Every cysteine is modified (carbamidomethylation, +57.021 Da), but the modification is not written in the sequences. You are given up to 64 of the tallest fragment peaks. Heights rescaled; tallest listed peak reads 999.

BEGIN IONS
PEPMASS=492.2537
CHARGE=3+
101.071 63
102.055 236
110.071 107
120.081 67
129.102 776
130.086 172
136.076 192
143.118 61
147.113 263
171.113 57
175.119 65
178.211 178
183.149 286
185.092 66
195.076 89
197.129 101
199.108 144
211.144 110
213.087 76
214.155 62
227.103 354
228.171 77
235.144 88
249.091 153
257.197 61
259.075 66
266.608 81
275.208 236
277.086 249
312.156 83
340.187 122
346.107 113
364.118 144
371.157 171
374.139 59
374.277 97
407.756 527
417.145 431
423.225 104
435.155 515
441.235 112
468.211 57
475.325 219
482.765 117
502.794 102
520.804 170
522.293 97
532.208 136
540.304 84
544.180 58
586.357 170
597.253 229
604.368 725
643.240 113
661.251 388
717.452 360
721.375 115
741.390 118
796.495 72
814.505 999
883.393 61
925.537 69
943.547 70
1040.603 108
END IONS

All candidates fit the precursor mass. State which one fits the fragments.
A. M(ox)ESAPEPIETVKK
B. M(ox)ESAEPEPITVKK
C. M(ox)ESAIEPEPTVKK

Which one? A, M(ox)ESAPEPIETVKK. b and y ions with a match: 16 for A, 12 for B and 9 for C.

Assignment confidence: confident
What each peak is:
147.11 y1
275.21 y2
374.28 y3
475.33 y4
604.37 y5
717.45 y6
814.51 y7
407.76 y7²⁺
943.55 y8
1040.60 y9
520.80 y9²⁺
277.09 b2
364.12 b3
435.16 b4
532.21 b5
661.25 b6
129.10 y1-H2O
130.09 y1-NH3
257.20 y2-H2O
586.36 y5-H2O
796.50 y7-H2O
925.54 y8-H2O
213.09 b2-CH4SO
259.08 b2-H2O
346.11 b3-H2O
371.16 b4-CH4SO
417.15 b4-H2O
468.21 b5-CH4SO
597.25 b6-CH4SO
643.24 b6-H2O
249.09 a2
183.15 internal PI-CO
199.11 internal PE-CO
211.14 internal PI
227.10 internal PE
228.17 internal VK
340.19 internal EPI
441.24 internal PIET
540.30 internal PIETV
102.06 immonium E